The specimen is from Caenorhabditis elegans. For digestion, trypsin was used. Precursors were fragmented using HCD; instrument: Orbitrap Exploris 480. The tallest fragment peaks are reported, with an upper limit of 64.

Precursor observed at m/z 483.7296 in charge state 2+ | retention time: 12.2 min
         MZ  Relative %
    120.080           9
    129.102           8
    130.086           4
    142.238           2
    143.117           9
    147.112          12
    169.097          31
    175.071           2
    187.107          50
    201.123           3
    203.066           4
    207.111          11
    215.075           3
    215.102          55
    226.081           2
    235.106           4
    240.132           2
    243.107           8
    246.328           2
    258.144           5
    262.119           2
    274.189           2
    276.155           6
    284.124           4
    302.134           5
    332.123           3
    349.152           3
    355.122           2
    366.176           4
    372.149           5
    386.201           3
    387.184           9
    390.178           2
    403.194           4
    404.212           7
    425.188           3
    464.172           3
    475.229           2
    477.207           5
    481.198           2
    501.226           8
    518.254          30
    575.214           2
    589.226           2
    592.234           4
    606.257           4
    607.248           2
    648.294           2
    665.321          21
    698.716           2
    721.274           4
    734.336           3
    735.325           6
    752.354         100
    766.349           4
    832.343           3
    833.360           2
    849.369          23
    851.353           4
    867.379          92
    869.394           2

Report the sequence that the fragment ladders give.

The precursor at m/z 483.7296, charge 2+, has a neutral mass of 965.445 Da.

y ladder, read from the C-terminal end, beginning with water plus a proton (19.018):
y1 147.112: +128.094 = K
y2 276.155: +129.043 = E
y3 404.212: +128.057 = Q
y4 518.254: +114.042 = N
y5 665.321: +147.067 = F
y6 752.354: +87.033 = S
y7 867.379: +115.025 = D
From the last y ion to the intact peptide (MH+): 99.07 = V

The b series goes from the N-terminus, and its starting value is a proton (1.007):
b2 215.102: +214.095 = possibly D + V
b3 302.134: +87.032 = S

The match is VDSFNQEK (calculated mass 965.445 Da).

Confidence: very high
Annotated peaks:
ion	m/z
y1 +K	147.112
y2 +E	276.155
y3 +Q	404.212
y4 +N	518.254
y5 +F	665.321
y6 +S	752.354
y7 +D	867.379
b2 +VD	215.102
b3 +S	302.134
y1-H2O	129.102
y1-NH3	130.086
y2-H2O	258.144
y3-H2O	386.201
y3-NH3	387.184
y4-NH3	501.226
y5-NH3	648.294
y6-H2O	734.336
y6-NH3	735.325
y7-H2O	849.369
y7-H2O^2	425.188
b3-H2O	284.124
a2	187.107
internal-DS-CO	175.071
internal-DS	203.066
internal-SF-CO	207.111
internal-SF	235.106
internal-NQ	243.107
internal-FN	262.119
internal-NQE	372.149
internal-FNQ	390.178
internal-DSFN	464.172
internal-SFNQ	477.207
F immonium	120.080